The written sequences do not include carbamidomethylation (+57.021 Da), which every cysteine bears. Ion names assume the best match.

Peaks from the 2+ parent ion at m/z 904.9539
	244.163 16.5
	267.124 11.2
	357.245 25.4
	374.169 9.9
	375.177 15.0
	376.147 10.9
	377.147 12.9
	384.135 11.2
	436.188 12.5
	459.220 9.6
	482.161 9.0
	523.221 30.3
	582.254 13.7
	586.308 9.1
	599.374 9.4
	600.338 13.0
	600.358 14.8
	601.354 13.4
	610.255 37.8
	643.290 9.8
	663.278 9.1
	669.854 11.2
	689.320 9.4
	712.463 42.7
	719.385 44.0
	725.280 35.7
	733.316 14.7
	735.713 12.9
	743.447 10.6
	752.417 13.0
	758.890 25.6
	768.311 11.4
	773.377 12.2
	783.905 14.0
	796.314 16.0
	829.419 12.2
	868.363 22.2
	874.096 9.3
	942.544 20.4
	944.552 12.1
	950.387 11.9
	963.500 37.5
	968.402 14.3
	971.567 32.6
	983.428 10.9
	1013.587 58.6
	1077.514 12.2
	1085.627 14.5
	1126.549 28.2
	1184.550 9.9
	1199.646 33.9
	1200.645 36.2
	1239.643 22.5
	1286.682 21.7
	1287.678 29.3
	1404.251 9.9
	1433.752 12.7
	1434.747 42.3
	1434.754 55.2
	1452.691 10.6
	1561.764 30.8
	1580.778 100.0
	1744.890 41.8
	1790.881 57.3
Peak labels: 244.16 = y(2) | 357.25 = y(3) | 599.37 = y(5) | 712.46 = y(6) | 942.54 = y(8) | 1013.59 = y(9) | 1199.65 = y(11) | 600.34 = y(11)^2+ | 1286.68 = y(12) | 1433.75 = y(13) | 1580.78 = y(14) | 376.15 = b(3) | 523.22 = b(4) | 610.26 = b(5) | 725.28 = b(6) | 796.31 = b(7) | 968.40 = b(9) | 459.22 = b(4)-CH4SO | 950.39 = b(9)-H2O | 582.25 = a(5) | 1200.65 = y(11) isotope | 1287.68 = y(12) isotope
Rank 1: DLM[Oxidation]FSDAATELIELPK
Posterior probability: 99%
Mods: oxidation on M3
Monoisotopic mass: 1807.8914 Da
Explained intensity: 43%
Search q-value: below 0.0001
Residues whose order the peaks leave open: D1-L2, I12-E13, P15-K16

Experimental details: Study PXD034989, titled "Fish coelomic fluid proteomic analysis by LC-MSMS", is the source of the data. Digest: trypsin. Note that the instrument was timsTOF Pro.